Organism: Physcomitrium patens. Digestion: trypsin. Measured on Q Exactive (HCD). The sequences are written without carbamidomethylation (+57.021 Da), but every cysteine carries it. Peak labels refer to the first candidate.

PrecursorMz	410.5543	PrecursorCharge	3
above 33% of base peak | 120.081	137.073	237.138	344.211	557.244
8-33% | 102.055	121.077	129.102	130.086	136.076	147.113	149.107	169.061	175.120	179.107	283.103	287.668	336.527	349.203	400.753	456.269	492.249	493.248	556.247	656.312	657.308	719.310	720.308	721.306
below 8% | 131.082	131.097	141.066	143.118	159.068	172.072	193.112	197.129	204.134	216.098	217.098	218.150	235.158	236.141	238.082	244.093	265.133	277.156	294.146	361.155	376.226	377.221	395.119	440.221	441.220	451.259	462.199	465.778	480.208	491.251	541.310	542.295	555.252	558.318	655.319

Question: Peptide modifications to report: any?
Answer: The answer is no.

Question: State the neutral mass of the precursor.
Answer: 1228.641 Da, from (m/z − 1.00728) × 3.

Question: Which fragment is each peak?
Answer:
* 147.11 = y1
* 218.15 = y2
* 287.67 = y5^2+
* 344.21 = y6^2+
* 400.75 = y7^2+
* 129.10 = y1-H2O
* 130.09 = y1-NH3
* 456.27 = y8-H2O^2+
* 542.30 = y10-NH3^2+
* 169.06 = b2-H2O
* 283.10 = b3-H2O
* 102.06 = a1

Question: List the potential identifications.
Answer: EGNEIIREAAK (near certain)

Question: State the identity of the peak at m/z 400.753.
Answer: The ion observed at m/z 400.753 is y7^2+. It represents the last 7 residues (IIREAAK), charge 2+.

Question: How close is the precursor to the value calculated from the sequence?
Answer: The theoretical value, m/z 410.5543, yields a relative error of -0.1 ppm.

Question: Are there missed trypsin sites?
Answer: 1: after R7.

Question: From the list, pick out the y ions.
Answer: y1, y2, y5, y6 and y7.